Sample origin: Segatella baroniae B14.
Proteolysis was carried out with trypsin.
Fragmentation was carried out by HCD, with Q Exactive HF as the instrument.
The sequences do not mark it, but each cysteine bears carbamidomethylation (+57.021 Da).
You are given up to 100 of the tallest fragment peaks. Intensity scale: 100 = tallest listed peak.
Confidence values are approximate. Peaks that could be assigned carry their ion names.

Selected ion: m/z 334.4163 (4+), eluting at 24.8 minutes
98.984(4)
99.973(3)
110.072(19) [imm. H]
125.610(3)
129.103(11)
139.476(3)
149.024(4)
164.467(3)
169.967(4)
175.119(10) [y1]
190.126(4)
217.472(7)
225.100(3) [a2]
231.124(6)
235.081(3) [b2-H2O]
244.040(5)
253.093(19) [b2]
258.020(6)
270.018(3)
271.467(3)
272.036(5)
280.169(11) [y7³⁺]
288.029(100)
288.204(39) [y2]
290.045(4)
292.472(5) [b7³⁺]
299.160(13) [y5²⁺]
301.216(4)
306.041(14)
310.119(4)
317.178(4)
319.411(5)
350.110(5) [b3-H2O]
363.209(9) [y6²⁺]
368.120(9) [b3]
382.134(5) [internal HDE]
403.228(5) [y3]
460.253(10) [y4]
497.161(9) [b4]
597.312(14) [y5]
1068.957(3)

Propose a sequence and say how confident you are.
DHDEIKHGDIR (confident)

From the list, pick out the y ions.
y1, y2, y3, y4, y5, y6 and y7.

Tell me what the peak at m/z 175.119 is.
Ion y1 is the peak at m/z 175.119: the last residue (R), charge 1+.

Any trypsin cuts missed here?
1 altogether: after K6.